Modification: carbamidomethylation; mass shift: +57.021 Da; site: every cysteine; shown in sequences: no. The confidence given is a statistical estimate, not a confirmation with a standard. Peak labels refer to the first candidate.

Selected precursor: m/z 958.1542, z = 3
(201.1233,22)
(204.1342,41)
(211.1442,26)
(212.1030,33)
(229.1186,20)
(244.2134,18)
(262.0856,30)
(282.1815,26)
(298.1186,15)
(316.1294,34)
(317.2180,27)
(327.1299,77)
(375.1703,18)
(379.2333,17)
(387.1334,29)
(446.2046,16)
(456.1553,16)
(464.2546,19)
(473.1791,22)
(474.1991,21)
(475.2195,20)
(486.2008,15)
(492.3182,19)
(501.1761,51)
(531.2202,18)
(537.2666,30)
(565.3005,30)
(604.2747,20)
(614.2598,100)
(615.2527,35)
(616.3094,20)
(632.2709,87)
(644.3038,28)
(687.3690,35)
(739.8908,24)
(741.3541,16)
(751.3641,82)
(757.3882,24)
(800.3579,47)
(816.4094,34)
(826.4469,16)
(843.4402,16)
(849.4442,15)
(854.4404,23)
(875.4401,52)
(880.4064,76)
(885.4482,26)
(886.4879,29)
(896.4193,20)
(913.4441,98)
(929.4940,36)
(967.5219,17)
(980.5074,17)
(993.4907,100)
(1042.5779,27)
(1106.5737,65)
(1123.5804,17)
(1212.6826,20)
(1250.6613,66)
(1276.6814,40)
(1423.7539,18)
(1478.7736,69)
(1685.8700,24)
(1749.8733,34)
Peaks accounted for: y2 (204.13), y3 (317.22), y4 (464.25), y5 (565.30), y7 (751.36), y8 (880.41), y9 (993.49), y10 (1106.57), y12 (1276.68), y13 (1423.75), y16 (1749.87), y16^2 (875.44), y18^2 (980.51), b5 (632.27), b7 (800.36), b8 (913.44), b10 (1123.58), y7-CH4SO (687.37), y8-CH4SO (816.41), y9-CH4SO (929.49), y10-CH4SO (1042.58), y12-CH4SO (1212.68), y16-CH4SO (1685.87), y16-CH4SO^2 (843.44), b3-H2O (387.13), b4-H2O (501.18), b5-H2O (614.26), b8-CH4SO (849.44), b8-NH3 (896.42), a5 (604.27), a8 (885.45), internal-LP (211.14), internal-PN (212.10), internal-M[Oxidation]N (262.09), internal-LPA (282.18), internal-PND (327.13), internal-M[Oxidation]NL (375.17), internal-PAIP (379.23), internal-PNDF (474.20), internal-PAIPL (492.32), internal-PNDFG (531.22), internal-PLPND (537.27), internal-PNDFGL (644.30)
Candidate: EQM[Oxidation]NLPAIPLPNDFGLLLEGETM[Oxidation]LGK
Confidence: almost certain, 99%
Modified residues: oxidation on M3 and oxidation on M23 | Elemental formula: C127H206N30O41S2 | Mass error: +0.3 ppm | Explained intensity: 75% | Cleavages seen: 14 of 25 | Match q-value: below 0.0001 | Organism: Entamoeba histolytica | Stretches of unproven order: E1-L5, P6-A7, P9-L10, P11-D13, G15-L16, G20-E21, G25-K26

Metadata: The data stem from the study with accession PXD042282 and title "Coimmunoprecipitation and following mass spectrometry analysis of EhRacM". Sample source (organism): Entamoeba histolytica HM-1:IMSS. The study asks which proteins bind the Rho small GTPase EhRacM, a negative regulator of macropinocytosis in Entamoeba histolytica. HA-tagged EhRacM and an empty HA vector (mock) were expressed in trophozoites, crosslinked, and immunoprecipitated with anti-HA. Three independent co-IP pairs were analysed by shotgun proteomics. Conditions of this sample: strain: HM-1:IMSS; material: trophozoites; genotype: empty vector (pEhEx-HA mock); treatment: DSP crosslinking; medium: BIS medium; extract: anti-HA co-immunoprecipitation eluate. The proteins underwent trypsin digestion. Analysis was carried out on Orbitrap Fusion Lumos.